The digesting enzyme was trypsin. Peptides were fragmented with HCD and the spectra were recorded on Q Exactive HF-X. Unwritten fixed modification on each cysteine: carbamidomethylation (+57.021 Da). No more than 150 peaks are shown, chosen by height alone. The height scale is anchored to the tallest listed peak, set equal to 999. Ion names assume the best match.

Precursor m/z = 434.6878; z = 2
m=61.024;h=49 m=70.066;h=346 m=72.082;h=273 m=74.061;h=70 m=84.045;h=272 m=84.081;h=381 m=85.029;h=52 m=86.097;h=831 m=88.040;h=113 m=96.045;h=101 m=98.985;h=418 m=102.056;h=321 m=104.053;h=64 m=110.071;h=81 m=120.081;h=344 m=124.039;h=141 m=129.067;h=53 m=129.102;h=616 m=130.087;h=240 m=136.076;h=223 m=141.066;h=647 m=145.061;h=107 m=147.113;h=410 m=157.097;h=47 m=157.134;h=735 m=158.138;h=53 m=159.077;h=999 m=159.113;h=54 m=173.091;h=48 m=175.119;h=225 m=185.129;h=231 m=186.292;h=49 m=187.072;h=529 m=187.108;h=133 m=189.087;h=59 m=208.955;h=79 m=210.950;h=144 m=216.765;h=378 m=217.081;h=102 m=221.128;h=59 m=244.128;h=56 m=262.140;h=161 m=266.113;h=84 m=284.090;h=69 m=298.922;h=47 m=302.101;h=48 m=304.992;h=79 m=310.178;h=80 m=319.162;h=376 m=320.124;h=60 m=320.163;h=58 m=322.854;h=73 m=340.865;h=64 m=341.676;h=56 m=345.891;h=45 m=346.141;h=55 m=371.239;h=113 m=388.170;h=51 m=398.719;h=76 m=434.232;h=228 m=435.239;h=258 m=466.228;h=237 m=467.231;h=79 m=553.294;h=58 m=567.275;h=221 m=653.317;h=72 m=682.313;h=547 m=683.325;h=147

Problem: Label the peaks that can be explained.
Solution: 159.077 = a2 | 129.102 = y1-H2O | 682.313 = y6 | 187.072 = b2 | 147.113 = y1 | 84.081 = Imm-K-NH3 | 319.162 = y3 | 120.081 = Imm-F | 102.056 = Imm-E | 84.045 = Imm-E-H2O | 130.087 = y1-NH3 | 466.228 = y4 | 567.275 = y5 | 262.140 = y2 | 88.040 = Imm-D | 467.231 = y4 isotope | 74.061 = Imm-T | 284.090 = b3-H2O | 320.124 = internal FGD | 320.163 = y3 isotope | 244.128 = y2-H2O | 302.101 = b3

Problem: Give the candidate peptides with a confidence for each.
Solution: GEDTFGDK, very strong, 99%

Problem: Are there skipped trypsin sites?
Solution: None.

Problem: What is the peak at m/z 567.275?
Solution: The peak at m/z 567.275 belongs to y5, i.e. the last 5 residues (TFGDK), charge 1+.

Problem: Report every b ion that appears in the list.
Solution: b2 and b3.